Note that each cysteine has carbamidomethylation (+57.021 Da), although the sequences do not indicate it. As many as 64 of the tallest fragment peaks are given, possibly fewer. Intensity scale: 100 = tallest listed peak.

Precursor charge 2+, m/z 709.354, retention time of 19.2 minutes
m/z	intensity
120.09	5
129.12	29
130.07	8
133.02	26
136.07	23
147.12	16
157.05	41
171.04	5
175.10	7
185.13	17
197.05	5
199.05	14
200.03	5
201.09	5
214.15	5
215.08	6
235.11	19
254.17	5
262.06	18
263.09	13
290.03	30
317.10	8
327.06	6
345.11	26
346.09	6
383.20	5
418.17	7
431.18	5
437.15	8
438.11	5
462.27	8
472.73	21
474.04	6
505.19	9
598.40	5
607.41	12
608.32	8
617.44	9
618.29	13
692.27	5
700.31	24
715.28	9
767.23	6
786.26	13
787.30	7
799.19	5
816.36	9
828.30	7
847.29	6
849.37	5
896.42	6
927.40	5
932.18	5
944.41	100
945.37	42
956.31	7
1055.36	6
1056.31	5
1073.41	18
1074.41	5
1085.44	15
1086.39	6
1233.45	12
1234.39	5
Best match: AICEPNDLSTGLK
How sure: 0.99
Other contenders: nothing close
Formula: C59H100N16O22S; Monoisotopic mass: 1416.6919 Da; Share of listed intensity explained: 56%; Bond coverage: 8 of 12; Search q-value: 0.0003; Organism: Drosophila melanogaster; Measured neutral mass: 1416.693 Da; Stretches of unproven order: A1-I2, N6-D7, T10-L12
Peak annotations: 147.12 is y1; 418.17 is y4; 505.19 is y5; 618.29 is y6; 847.29 is y8; 944.41 is y9; 472.73 is y9++; 1073.41 is y10; 1233.45 is y11; 617.44 is y11++; 185.13 is b2; 345.11 is b3; 474.04 is b4; 129.12 is y1-H2O; 715.28 is y7-H2O; 927.40 is y9-NH3; 1055.36 is y10-H2O; 327.06 is b3-H2O; 896.42 is b8-NH3; 157.05 is a2; 317.10 is y3 or a3; 700.31 is precursor-H2O++; 945.37 is y9 iso1; 1056.31 is y10-H2O iso1; 1074.41 is y10 iso1; 1234.39 is y11 iso1

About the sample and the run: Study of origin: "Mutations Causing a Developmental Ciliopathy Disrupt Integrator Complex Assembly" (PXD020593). Species in the dataset: Drosophila melanogaster and Homo sapiens. Recorded for this sample: strain: S2. Cleaved with trypsin. Instrument = Orbitrap Fusion. Fragments were measured at unit resolution, so match them within 0.5 m/z.